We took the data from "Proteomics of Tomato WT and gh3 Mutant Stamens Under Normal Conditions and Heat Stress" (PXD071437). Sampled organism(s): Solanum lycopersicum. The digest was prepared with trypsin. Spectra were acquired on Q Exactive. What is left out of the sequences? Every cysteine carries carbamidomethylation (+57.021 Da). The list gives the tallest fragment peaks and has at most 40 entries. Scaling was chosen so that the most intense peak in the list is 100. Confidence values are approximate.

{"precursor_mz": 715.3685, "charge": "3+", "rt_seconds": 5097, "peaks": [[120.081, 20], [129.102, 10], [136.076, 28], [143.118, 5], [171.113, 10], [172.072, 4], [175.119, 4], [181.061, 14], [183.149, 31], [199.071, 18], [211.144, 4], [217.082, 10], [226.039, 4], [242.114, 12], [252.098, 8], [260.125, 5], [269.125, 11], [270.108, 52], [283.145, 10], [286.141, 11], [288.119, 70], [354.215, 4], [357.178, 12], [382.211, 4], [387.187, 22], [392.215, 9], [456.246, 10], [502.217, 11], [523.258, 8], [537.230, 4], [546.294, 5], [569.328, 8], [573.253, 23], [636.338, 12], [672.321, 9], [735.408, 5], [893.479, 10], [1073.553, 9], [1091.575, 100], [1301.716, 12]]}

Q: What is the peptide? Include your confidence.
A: [Acetyl]-SSAVDAVGNPIPTSAVLMSASK (secure, 99%)

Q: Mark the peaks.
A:
| m/z | ion |
|---|---|
| 129.102 | y1-H2O |
| 143.118 | int(AV-CO) |
| 171.113 | int(AV) |
| 172.072 | int(GN) |
| 183.149 | int(PI-CO) |
| 199.071 | b2-H2O |
| 211.144 | int(PI) |
| 217.082 | b2 |
| 260.125 | a3 |
| 269.125 | int(GNP) |
| 270.108 | b3-H2O |
| 286.141 | int(AVD) |
| 288.119 | b3 |
| 357.178 | int(AVDA) |
| 382.211 | int(GNPI) |
| 387.187 | b4 |
| 392.215 | y4 |
| 456.246 | int(PTSAV) |
| 502.217 | b5 |
| 523.258 | y5 |
| 546.294 | y11^2 |
| 569.328 | int(PTSAVL) |
| 573.253 | b6 |
| 636.338 | y6 |
| 672.321 | b7 |
| 735.408 | y7 |
| 893.479 | y9 |
| 1091.575 | y11 |
| 1301.716 | y13 |

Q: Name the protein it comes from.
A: APO domain-containing protein (A0A3Q7HVP1), residues 2 to 23.